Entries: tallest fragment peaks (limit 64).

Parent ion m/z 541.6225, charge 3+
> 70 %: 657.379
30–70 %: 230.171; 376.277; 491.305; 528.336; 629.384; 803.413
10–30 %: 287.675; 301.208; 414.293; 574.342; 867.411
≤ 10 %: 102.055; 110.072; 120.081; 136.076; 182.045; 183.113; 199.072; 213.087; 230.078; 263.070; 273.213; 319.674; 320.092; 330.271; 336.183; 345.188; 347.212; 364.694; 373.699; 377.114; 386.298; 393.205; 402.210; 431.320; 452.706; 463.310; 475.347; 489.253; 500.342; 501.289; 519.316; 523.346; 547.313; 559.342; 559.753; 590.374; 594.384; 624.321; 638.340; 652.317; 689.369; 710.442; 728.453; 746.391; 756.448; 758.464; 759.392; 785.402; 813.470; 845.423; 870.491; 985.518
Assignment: [TMT6plex]-ALNEVGGN[Deamidated]M[Oxidation]DK[TMT6plex] (0.99)
Calculated monoisotopic mass: 1621.8387 Da | Precursor mass error: +4.3 ppm | Explained intensity: 78% | Bond coverage: 10 of 10 | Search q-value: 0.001
Fragment assignments:
657.38 b4
376.28 y1
528.34 b3
491.31 y2
629.38 a4
230.17 tag ion
803.41 y6-CH4SO
414.29 b2
301.21 b1
574.34 y3-CH4SO
867.41 y6
287.68 y3-CH4SO 2+
756.45 b5
102.06 immonium E
813.47 b6
746.39 y5-CH4SO
230.08 internal GGN[Deamidated]
638.34 y3
273.21 a1
728.45 a5
985.52 b8
500.34 a3
689.37 y4-CH4SO
263.07 internal N[Deamidated]M[Oxidation]
319.67 y3 2+
386.30 a2
870.49 b7
320.09 internal GN[Deamidated]M[Oxidation]
377.11 internal GGN[Deamidated]M[Oxidation]

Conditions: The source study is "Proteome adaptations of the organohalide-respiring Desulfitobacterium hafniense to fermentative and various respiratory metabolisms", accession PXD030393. The biological material was derived from Desulfitobacterium hafniense DCB-2. The sample: strain: DCB-2; material: cells; extract: OFF-Gel peptide fraction; fraction: 01. Digest: trypsin. Fragment spectra were generated by HCD and measured on Orbitrap Fusion Lumos.